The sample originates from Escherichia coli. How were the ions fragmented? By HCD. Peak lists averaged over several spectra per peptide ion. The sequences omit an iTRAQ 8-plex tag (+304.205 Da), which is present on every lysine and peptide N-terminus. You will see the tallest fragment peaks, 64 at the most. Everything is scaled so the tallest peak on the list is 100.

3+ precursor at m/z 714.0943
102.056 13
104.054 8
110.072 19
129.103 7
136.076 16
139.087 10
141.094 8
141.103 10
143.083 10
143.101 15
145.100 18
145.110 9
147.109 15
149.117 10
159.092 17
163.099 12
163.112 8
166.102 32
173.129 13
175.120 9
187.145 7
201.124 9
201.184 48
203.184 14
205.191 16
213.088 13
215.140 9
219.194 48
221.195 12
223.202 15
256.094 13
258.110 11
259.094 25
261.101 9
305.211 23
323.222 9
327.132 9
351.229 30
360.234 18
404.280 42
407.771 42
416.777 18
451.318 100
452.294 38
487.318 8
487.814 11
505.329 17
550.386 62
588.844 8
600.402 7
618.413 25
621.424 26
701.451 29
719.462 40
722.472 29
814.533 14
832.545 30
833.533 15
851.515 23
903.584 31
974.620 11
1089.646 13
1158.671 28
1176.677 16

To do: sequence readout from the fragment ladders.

The precursor, m/z 714.0943 with charge state 3+, has neutral mass 2139.261 Da.

Take water plus a proton (19.018) as the start and read the y series from the C-terminus:
y1 451.318: +432.300 = K(+304.21)
y2 550.386: +99.068 = V
y3 621.424: +71.038 = A
y4 722.472: +101.048 = T
y5 851.515: +129.043 = E
From the final y ion to the whole peptide (MH+): 1288.75 = an open gap

The b series is read from the N-terminus and starts from a proton (1.007):
b1 404.280: +403.273 = V with the terminal +304.21
b2 505.329: +101.049 = T
b3 618.413: +113.084 = L/I
b4 719.462: +101.049 = T
b5 832.545: +113.083 = L/I
b6 903.584: +71.039 = A
b7 974.620: +71.036 = A
b8 1089.646: +115.026 = D
b9 1176.677: +87.031 = S

Between the cleavages of b 1176.677 and y 851.515, by the precursor mass: 113.08 = L/I

With a calculated mass of 2139.261 Da, VTITIAADSIETAVK is the matched peptide. These steps cannot tell L from I.

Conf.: 99%
Peaks accounted for: 102.056 is Imm-E, 143.083 is int AA, 173.129 is int SI-CO, 187.145 is int TI-CO, 201.124 is int SI, 215.140 is int TI, 258.110 is int AAD, 305.211 is tag ion, 404.280 is b1, 451.318 is y1, 487.318 is b2-H2O, 505.329 is b2, 550.386 is y2, 600.402 is b3-H2O, 618.413 is b3, 621.424 is y3, 701.451 is b4-H2O, 719.462 is b4, 722.472 is y4, 814.533 is b5-H2O, 832.545 is b5, 851.515 is y5, 903.584 is b6, 974.620 is b7, 1089.646 is b8, 1158.671 is b9-H2O, 1176.677 is b9